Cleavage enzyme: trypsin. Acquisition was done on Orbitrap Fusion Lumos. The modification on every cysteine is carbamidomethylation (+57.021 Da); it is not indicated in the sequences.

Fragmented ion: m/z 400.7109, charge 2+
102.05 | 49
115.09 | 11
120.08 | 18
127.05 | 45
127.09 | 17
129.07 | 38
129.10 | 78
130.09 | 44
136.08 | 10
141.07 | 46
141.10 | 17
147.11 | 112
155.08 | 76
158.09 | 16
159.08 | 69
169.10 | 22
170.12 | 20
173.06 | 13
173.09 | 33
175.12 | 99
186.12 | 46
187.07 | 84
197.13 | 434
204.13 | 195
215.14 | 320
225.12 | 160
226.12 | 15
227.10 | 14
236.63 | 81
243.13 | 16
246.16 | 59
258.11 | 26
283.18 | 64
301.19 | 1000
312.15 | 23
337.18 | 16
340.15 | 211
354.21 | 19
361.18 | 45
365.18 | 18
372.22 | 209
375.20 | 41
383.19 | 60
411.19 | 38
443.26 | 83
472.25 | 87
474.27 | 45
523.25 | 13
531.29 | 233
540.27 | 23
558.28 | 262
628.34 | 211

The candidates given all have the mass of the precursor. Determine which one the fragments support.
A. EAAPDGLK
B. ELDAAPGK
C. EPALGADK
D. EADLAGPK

Select B (ELDAAPGK).

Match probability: 0.99
Peak labels: y3 (301.19), a2 (215.14), y6 (558.28), b3-H2O (340.15), y4 (372.22), y2 (204.13), b2-H2O (225.12), y1 (147.11), DA internal (187.07), y5 (443.26), y1-H2O (129.10), PG internal (155.08), DA-CO internal (159.08), y3-H2O (283.18), a1 (102.05), y2-H2O (186.12), y1-NH3 (130.09), b4-H2O (411.19), DAA internal (258.11), y6-H2O (540.27), AP internal (169.10), y4-H2O (354.21), AP-CO internal (141.10), PG-CO internal (127.09), b2 (243.13)